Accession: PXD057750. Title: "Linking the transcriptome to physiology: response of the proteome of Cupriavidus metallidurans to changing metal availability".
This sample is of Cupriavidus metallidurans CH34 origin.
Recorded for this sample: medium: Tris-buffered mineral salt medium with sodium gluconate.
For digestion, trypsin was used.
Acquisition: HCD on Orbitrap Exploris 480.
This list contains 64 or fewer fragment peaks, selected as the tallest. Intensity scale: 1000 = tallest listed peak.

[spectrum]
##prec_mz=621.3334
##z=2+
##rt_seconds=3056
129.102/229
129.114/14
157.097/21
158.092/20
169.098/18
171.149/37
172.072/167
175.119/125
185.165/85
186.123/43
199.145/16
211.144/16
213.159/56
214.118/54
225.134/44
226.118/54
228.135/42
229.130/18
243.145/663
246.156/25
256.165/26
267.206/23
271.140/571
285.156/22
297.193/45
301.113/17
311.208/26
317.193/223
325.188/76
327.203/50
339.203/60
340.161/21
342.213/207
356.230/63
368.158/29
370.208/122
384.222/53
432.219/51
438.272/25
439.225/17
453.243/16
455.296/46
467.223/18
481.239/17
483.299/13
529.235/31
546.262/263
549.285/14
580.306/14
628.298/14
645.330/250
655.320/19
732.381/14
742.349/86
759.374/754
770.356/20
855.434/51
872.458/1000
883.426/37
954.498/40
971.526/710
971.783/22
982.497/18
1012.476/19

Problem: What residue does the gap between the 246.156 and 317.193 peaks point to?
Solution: The separation is 71.037, consistent with alanine (A) at residue mass 71.037.

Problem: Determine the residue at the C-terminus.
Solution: Residue: arginine (R).

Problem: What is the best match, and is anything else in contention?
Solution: GGGVVLNVNDAAR (confidence 99%)

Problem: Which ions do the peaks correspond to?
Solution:
- 872.46: y(8)+
- 759.37: y(7)+
- 971.53: y(9)+
- 243.15: a(4)+
- 271.14: b(4)+
- 546.26: y(5)+
- 645.33: y(6)+
- 129.10: int(GV-CO)
- 317.19: y(3)+
- 342.21: a(5)+
- 172.07: b(3)+
- 175.12: y(1)+
- 370.21: b(5)+
- 742.35: y(7)-NH3+
- 185.17: int(VL-CO)
- 213.16: int(VL)
- 214.12: int(NV)
- 855.43: y(8)-NH3+
- 432.22: y(4)+
- 327.20: int(VLN)
- 186.12: int(NV-CO)
- 228.14: int(LN)
- 954.50: y(9)-NH3+
- 171.15: int(VV-CO)
- 529.24: y(5)-NH3+
- 256.17: int(GVV)
- 246.16: y(2)+
- 157.10: int(GV)
- 158.09: y(1)-NH3+
- 229.13: y(2)-NH3+
- 301.11: int(NDA)
- 199.15: int(VV)
- 129.11: imm(R)
- 628.30: y(6)-NH3+
- 580.31: b(7)-NH3+

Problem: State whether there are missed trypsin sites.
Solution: None.

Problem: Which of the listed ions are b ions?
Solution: b3, b4 and b5.

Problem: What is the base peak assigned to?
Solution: m/z 872.458 corresponds to y(8)+, i.e. the last 8 residues (LNVNDAAR), charge 1+.